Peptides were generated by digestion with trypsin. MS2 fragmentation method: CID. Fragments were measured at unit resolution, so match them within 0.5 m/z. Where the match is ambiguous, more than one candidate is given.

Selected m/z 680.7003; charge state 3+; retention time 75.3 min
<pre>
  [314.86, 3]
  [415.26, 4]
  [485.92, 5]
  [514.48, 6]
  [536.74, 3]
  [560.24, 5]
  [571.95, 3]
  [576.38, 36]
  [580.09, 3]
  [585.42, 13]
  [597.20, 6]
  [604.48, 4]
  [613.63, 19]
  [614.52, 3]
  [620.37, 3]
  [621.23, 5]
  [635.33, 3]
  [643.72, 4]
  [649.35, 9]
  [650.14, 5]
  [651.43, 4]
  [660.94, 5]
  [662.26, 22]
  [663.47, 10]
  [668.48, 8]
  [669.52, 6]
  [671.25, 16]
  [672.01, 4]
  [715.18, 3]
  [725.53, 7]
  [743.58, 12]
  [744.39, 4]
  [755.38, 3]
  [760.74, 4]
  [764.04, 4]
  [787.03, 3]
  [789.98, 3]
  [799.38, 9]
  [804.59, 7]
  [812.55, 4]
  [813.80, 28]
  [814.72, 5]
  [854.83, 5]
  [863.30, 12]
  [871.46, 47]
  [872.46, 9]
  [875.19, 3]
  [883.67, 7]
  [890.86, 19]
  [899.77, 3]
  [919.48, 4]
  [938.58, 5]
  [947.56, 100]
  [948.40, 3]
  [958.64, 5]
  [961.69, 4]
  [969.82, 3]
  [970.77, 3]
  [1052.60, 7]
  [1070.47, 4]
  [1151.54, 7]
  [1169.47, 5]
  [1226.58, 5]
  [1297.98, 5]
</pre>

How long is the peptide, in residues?
The peptide is 21 residues long.

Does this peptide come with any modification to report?
No, nothing to report.

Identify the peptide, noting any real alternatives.
SDIVVDGLVATVGADPEAAIK
Assignment confidence: near certain

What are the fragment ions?
743.58 y7, 871.46 y9, 970.77 y10, 571.95 y12 2+, 764.04 y16 2+, 813.80 y17 2+, 863.30 y18 2+, 415.26 b4, 799.38 b8, 585.42 b12 2+, 649.35 b14 2+, 890.86 b19 2+, 947.56 b20 2+, 725.53 y7-H2O, 668.48 b7-H2O, 576.38 b12-H2O 2+, 744.39 y7 iso1, 872.46 y9 iso1

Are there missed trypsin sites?
No missed sites.

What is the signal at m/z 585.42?
Peak m/z 585.42 -> b12 2+: the first 12 residues (SDIVVDGLVATV), charge 2+.

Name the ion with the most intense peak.
m/z 947.56: b20 2+, the first 20 residues (SDIVVDGLVATVGADPEAAI), charge 2+.